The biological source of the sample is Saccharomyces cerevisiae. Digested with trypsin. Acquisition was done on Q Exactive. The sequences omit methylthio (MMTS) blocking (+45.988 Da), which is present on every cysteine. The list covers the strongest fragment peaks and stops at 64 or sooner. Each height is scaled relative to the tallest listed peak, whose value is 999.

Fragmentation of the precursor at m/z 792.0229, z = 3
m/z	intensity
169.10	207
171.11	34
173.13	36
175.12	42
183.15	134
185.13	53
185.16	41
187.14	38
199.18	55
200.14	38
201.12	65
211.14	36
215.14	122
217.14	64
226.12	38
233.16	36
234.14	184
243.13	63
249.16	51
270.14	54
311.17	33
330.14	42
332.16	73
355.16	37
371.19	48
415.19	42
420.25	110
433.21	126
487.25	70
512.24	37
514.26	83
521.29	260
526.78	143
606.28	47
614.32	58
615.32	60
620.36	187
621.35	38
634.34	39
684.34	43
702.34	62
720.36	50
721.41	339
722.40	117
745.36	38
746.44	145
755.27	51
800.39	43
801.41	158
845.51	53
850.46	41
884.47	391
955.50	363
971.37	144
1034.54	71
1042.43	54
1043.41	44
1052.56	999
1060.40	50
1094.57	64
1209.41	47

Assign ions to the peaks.
int(PA) 169.10, b2 171.11, int(TV-28) 173.13, int(LP-28) 183.15, int(TV) 201.12, int(LP) 211.14, y2 234.14, int(GSNA) 330.14, int(PAY) 332.16, b4-17 355.16, y4 420.25, int(PAYT) 433.21, y5 521.29, y10^2 526.78, b6 606.28, y6 620.36, y13-18^2 684.34, y7 721.41, b7 755.27, y8 884.47, y9 955.50, b9-18 971.37, y10-18 1034.54, b10-18 1042.43, b10-17 1043.41, y10 1052.56, b10 1060.40, b11 1209.41

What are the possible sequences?
IGSNAYCFSACLPAYTVTSVSK, probability 99%

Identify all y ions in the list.
y2, y4, y5, y6, y7, y8, y9 and y10.